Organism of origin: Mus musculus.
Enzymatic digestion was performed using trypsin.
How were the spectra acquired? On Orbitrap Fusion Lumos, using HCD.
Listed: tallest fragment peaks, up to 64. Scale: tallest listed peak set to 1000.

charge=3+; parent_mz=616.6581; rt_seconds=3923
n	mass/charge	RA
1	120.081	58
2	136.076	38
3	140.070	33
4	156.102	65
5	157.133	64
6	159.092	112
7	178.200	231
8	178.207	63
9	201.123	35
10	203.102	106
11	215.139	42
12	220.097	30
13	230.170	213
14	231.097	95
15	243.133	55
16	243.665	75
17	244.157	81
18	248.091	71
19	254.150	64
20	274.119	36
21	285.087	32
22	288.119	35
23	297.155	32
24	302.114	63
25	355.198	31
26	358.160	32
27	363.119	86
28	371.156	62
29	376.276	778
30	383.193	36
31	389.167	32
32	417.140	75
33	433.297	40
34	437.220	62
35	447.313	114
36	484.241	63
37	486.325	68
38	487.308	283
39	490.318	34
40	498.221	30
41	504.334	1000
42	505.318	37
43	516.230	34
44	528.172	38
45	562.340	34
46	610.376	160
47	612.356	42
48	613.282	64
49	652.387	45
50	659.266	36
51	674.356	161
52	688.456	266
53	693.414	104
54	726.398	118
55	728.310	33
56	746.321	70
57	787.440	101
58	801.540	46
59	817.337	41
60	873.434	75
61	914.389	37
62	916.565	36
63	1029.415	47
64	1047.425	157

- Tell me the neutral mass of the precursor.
  Using (m/z − 1.00728) × 3, the mass is 1846.952 Da.

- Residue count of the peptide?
  Residues: 14.

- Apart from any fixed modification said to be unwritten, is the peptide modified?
  Yes, namely a TMT 6/10/11-plex tag on K14.

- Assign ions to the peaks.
  * 504.334 = y(2)
* 376.276 = y(1)
* 487.308 = y(2)-NH3
* 688.456 = y(4)
* 230.170 = cleaved tag
* 1047.425 = b(9)
* 159.092 = imm W
* 203.102 = a(2)
* 231.097 = b(2)
* 244.157 = y(2)-NH3 2+
* 417.140 = int DWD
* 746.321 = b(7)
* 486.325 = y(2)-H2O
* 613.282 = b(6)-H2O
* 302.114 = int DW
* 484.241 = b(5)-H2O
* 371.156 = b(4)-H2O
* 243.133 = int LE
* 1029.415 = b(9)-H2O
* 801.540 = y(5)
* 215.139 = int TL
* 914.389 = b(8)-H2O
* 916.565 = y(6)
* 274.119 = int DW-CO
* 288.119 = b(3)
* 728.310 = b(7)-H2O
* 389.167 = b(4)
* 358.160 = int LED

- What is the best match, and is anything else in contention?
  1) TEGTLEDWDLAIQK(tmt) | firm

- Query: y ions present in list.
  y1, y2, y4, y5 and y6.